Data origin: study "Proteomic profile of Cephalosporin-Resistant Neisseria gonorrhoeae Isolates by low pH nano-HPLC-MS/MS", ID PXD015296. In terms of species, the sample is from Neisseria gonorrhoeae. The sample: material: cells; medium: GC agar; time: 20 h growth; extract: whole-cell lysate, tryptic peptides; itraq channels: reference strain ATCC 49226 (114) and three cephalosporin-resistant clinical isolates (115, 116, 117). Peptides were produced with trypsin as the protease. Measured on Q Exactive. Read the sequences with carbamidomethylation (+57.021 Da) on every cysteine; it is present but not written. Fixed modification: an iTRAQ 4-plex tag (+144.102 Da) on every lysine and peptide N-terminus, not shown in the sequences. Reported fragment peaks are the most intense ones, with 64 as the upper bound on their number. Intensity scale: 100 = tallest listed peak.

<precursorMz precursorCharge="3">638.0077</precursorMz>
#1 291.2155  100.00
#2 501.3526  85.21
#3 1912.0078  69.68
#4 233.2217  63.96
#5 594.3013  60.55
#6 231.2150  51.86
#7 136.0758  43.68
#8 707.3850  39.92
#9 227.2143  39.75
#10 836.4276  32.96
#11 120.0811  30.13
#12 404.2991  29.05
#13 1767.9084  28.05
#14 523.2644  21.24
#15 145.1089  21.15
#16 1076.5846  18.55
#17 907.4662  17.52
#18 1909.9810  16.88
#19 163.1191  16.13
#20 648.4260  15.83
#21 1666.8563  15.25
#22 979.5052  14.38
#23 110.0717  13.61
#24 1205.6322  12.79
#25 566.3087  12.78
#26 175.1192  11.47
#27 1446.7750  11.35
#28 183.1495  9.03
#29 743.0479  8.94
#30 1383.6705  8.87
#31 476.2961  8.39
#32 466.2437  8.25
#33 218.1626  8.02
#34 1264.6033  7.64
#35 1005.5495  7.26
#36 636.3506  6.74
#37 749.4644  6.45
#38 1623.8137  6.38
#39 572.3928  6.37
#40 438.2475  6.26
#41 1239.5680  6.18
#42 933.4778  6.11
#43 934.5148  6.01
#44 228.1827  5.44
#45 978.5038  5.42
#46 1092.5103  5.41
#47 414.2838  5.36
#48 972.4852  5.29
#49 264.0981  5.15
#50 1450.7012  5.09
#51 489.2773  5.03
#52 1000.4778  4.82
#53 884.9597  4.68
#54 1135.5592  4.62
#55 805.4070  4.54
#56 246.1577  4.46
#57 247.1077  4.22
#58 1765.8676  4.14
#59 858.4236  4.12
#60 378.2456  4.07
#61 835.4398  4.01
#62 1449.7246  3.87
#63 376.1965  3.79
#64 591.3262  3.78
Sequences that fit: not identified
Precursor neutral mass: 1911.001 Da